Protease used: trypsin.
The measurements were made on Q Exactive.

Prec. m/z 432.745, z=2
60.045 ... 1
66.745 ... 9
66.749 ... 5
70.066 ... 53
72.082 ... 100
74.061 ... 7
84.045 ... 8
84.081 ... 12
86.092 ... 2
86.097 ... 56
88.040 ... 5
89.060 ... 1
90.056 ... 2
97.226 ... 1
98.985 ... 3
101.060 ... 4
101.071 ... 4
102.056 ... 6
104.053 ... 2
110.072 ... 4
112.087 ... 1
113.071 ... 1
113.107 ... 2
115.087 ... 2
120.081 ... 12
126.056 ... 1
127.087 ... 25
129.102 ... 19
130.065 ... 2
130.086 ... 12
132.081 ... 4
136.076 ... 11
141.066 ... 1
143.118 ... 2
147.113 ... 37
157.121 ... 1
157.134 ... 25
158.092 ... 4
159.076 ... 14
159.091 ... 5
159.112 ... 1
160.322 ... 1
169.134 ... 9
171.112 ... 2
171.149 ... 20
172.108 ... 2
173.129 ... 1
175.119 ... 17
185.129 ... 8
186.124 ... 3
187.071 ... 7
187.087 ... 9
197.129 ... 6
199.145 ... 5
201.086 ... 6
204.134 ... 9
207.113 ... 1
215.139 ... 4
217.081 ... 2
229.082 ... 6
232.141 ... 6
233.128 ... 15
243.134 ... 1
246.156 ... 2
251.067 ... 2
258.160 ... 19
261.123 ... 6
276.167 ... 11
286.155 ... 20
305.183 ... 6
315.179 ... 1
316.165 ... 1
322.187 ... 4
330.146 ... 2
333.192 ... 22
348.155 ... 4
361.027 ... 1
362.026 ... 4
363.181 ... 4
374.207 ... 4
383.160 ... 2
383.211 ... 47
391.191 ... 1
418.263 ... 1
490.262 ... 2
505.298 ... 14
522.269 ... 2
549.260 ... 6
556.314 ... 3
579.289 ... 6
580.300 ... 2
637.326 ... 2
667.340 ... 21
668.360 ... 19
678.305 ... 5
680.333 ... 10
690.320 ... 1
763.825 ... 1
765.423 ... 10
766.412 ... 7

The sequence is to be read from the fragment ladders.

The precursor has m/z 432.745 and charge 2+, which gives a neutral mass of 863.475 Da.

y series from the C-terminal end, starting value H2O + H+ (19.018):
y1 147.113: +128.095 = K
y2 204.134: +57.021 = G
y3 305.183: +101.049 = T
y4 418.263: +113.080 = L/I
y5 505.298: +87.035 = S
y6 668.360: +163.062 = Y
What is left from the last y ion to MH+: 196.12 = a mass that would fit P + V

Reading, N- to C-terminus: {196.12}YSLTGK (unresolved stretches are given as masses). Read L as L or I.

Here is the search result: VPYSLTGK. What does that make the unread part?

VP accounts for the 196.12 gap (calc. 196.121).
Total: 863.475 Da calculated, 863.475 Da from the precursor.

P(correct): 0.99
Peak labels: 147.113 -> y1 | 204.134 -> y2 | 305.183 -> y3 | 418.263 -> y4 | 505.298 -> y5 | 668.360 -> y6 | 383.211 -> y7 2+ | 197.129 -> b2 | 129.102 -> y1-H2O | 130.086 -> y1-NH3 | 186.124 -> y2-H2O | 374.207 -> y7-H2O 2+ | 169.134 -> a2 | 141.066 -> int TG-H2O | 159.076 -> int TG | 215.139 -> int LT | 233.128 -> int PY-CO | 261.123 -> int PY | 330.146 -> int PYS-H2O | 348.155 -> int PYS | 60.045 -> immonium S | 70.066 -> immonium P | 72.082 -> immonium V | 74.061 -> immonium T | 84.081 -> immonium K-NH3 | 86.097 -> immonium L/I | 136.076 -> immonium Y